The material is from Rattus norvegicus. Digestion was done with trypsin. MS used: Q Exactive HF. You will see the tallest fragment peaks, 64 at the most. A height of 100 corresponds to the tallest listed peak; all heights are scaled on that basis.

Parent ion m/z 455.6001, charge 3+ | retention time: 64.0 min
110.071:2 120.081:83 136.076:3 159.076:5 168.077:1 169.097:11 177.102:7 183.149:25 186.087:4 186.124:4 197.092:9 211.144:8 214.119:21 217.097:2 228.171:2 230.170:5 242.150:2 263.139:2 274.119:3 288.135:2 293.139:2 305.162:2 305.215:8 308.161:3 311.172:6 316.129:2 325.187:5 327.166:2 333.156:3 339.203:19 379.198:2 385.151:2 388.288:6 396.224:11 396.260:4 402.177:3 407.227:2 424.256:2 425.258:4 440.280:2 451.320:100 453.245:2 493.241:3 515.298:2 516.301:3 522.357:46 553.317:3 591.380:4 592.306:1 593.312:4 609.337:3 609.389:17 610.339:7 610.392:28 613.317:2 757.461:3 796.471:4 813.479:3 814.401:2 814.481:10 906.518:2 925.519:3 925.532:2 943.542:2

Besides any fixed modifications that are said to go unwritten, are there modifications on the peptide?
Yes. Modification(s): a TMTpro tag on K10.

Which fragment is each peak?
Imm-F 120.081
internal SA 159.076
internal PI-CO 183.149
internal QG 186.087
a2+ 186.124
b2-NH3+ 197.092
internal PI 211.144
b2+ 214.119
internal IQ 242.150
tag ion 305.215
b3+ 311.172
internal NPI 325.187
internal QGF 333.156
internal PIQ 339.203
internal PIQG 396.224
a4+ 396.260
b4-NH3+ 407.227
b4+ 424.256
y1+ 451.320
internal NPIQ 453.245
y2+ 522.357
y3-H2O+ 591.380
b6-NH3+ 592.306
b6+ 609.337
y3+ 609.389
y5+ 813.479

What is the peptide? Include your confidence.
VNPIQGFSAK[TMTpro] - 99%

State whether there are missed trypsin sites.
None were missed.